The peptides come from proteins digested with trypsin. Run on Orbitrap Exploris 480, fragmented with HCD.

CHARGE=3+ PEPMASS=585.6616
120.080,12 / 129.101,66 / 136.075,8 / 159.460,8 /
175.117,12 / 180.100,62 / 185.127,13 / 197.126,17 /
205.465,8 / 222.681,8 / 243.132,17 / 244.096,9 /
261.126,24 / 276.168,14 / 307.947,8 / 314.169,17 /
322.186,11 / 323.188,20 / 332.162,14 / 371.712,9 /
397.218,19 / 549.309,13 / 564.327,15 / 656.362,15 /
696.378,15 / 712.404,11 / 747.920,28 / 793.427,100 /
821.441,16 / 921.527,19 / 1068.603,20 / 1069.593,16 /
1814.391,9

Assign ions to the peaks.
y(1) 175.12
y(4) 549.31
y(5) 696.38
y(6) 793.43
y(6)^2+ 397.22
y(7) 921.53
y(8) 1068.60
y(11)^2+ 712.40
y(12)^2+ 747.92
y(13)^2+ 821.44
b(2) 261.13
b(3) 332.16
b(2)-CH4SO 197.13
p-CH4SO^3+ 564.33
internal-AL 185.13
internal-LE 243.13
internal-FK 276.17
internal-ALE 314.17
F immonium 120.08

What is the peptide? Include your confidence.
#1 LM[Oxidation]ALELFKPFIFNR | 99%

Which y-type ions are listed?
y1, y4, y5, y6, y7, y8, y11, y12 and y13.